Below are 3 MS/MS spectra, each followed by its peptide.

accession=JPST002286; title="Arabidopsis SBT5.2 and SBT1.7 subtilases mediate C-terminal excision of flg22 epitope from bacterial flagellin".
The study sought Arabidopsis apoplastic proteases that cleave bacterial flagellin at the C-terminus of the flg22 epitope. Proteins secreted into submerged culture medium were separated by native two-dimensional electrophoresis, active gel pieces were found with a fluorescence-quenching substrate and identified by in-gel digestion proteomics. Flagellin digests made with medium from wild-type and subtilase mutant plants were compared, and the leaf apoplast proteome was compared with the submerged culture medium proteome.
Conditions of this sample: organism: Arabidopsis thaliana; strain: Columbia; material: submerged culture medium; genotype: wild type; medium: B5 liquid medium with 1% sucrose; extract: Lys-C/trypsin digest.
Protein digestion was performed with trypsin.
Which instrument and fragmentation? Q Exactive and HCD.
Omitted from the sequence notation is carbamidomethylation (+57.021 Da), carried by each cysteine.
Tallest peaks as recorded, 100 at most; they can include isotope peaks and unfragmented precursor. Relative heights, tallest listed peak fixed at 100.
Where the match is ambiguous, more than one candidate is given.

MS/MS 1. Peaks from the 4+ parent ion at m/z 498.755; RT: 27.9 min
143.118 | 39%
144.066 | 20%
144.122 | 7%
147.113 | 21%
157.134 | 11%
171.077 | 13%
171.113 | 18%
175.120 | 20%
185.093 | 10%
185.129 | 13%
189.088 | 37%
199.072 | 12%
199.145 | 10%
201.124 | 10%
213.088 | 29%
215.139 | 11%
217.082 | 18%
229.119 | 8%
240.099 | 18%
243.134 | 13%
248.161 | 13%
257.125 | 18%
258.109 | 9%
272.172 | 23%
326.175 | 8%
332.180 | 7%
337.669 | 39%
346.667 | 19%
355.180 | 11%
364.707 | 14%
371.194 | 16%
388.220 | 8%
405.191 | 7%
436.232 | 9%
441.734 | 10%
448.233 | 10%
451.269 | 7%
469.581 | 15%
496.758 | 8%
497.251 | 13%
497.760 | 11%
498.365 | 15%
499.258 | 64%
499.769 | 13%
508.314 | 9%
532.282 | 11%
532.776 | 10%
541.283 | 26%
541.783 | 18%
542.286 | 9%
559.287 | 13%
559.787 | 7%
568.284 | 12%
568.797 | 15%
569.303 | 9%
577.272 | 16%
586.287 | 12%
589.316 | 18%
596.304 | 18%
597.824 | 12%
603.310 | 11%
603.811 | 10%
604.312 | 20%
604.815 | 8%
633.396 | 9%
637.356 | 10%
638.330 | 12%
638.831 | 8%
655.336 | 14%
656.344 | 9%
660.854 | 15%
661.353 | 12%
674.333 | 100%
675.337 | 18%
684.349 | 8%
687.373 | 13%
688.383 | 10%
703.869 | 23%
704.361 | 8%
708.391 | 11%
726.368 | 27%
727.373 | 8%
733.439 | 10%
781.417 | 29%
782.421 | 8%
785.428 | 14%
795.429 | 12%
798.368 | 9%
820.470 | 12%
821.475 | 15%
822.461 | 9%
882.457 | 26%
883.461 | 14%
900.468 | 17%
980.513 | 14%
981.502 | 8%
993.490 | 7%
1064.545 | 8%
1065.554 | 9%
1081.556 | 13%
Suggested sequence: IEQQSPDIAQGVHGHFTK
Estimated confidence: 99%
Fragment assignments: y1 (147.11) | a2 (215.14) | b2 (243.13) | y2 (248.16) | internal-AQG (257.13) | internal-PDI (326.18) | y6-NH3++ (355.18) | b3 (371.19) | y8++ (441.73) | y13+++ (469.58) | y9-H2O++ (496.76) | y4 (532.28) | y10-NH3++ (532.78) | y10++ (541.28) | y10++ iso1 (541.78) | y10++ iso2 (542.29) | b5-H2O (568.28) | b5 (586.29) | y5 (589.32) | y11++ (597.82) | y12++ (655.34) | y13++ (703.87) | y6 (726.37) | y6 iso1 (727.37) | b7 (798.37) | y8 (882.46) | y8 iso1 (883.46) | y9-NH3 (993.49) | y10-NH3 (1064.55) | y10-NH3 iso1 (1065.55) | y10 (1081.56)

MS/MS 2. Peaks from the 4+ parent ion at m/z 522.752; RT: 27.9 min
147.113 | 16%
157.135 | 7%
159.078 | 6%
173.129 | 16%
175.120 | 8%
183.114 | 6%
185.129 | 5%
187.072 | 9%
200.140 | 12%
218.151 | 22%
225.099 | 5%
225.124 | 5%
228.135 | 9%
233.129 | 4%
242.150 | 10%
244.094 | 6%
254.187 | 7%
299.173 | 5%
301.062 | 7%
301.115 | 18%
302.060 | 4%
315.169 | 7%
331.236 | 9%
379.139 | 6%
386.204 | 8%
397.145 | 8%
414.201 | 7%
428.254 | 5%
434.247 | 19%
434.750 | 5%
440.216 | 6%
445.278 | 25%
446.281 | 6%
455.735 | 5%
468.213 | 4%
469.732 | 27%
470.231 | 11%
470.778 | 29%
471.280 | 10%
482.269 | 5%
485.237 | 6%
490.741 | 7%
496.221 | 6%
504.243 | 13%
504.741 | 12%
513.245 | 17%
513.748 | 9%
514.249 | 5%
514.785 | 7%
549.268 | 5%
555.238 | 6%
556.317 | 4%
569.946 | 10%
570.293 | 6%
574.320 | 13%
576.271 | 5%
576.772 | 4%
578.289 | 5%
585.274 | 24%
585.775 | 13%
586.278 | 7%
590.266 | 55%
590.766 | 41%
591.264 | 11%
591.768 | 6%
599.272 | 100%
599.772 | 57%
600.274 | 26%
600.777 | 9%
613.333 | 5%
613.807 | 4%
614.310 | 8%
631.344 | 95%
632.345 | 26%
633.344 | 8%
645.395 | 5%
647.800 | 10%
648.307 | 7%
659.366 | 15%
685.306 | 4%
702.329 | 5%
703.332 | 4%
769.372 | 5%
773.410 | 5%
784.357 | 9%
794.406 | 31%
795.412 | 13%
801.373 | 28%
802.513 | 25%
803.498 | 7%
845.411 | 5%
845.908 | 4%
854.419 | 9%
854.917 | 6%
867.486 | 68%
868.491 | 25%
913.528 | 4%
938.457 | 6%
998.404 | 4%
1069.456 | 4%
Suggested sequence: KADCNLVHSN(+0.98)GPYGENLAK
Estimated confidence: 95%
Fragment assignments: y1 (147.11) | internal-LA-CO (157.14) | internal-AD-CO (159.08) | b2-NH3 (183.11) | internal-LA (185.13) | internal-AD (187.07) | b2 (200.14) | y2 (218.15) | internal-HS (225.10) | internal-NL (228.14) | internal-EN (244.09) | internal-NLA (299.17) | internal-GEN (301.12) | b3 (315.17) | y3 (331.24) | internal-GENL (414.20) | y4-NH3 (428.25) | y4 (445.28) | y4 iso1 (446.28) | b8++ (469.73) | b8++ iso1 (470.23) | b9-H2O++ (504.24) | b9-H2O++ iso1 (504.74) | b9++ (513.25) | b9++ iso1 (513.75) | b9++ iso2 (514.25) | y5-H2O (556.32) | y5 (574.32) | b11-H2O++ (590.27) | b11-H2O++ iso1 (590.77) | b11-H2O++ iso2 (591.26) | b11-H2O++ iso3 (591.77) | b11++ (599.27) | b11++ iso1 (599.77) | b11++ iso2 (600.27) | b11++ iso3 (600.78) | y6-H2O (613.33) | y6-NH3 (614.31) | y6 (631.34) | y6 iso1 (632.35) | y6 iso2 (633.34) | b12++ (647.80) | b12++ iso1 (648.31) | b6-NH3 (685.31) | b6 (702.33) | y7 (794.41) | y7 iso1 (795.41) | b8 (938.46)

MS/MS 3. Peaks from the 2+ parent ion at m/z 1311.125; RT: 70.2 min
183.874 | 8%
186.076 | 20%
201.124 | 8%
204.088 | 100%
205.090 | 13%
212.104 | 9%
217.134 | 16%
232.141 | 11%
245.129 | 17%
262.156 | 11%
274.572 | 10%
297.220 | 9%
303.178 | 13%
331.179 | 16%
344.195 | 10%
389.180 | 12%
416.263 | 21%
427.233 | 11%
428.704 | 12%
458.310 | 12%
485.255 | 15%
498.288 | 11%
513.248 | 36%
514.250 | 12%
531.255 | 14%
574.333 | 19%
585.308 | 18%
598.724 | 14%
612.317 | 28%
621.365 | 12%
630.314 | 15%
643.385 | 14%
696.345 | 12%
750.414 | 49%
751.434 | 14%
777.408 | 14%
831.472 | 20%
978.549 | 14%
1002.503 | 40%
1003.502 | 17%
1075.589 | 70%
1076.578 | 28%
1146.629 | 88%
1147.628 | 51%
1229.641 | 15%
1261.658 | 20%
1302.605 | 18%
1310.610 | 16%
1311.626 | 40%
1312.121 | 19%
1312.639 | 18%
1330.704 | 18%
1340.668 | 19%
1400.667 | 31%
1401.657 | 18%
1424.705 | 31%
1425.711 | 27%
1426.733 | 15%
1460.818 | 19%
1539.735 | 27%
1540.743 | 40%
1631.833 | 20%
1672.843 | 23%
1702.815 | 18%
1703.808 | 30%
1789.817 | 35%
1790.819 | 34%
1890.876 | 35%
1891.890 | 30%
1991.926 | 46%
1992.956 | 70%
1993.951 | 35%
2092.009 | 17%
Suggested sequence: TAGGPFVTTSYDYDAPIDEYGLIR
Estimated confidence: 99%
Fragment assignments: b3-H2O (212.10) | internal-PFV (344.20) | y4 (458.31) | b6-H2O (513.25) | b6-H2O iso1 (514.25) | b6 (531.26) | b7-H2O (612.32) | y5 (621.37) | b7 (630.31) | y6 (750.41) | y9 (1075.59) | y10 (1146.63) | y10 iso1 (1147.63) | y11 (1261.66) | precursor-NH3++ (1302.61) | y12 (1424.71) | y12 iso1 (1425.71) | y13 (1539.74) | y13 iso1 (1540.74) | y14 (1702.82) | y14 iso1 (1703.81) | y15 (1789.82) | y15 iso1 (1790.82) | y16 (1890.88) | y16 iso1 (1891.89) | y17 (1991.93)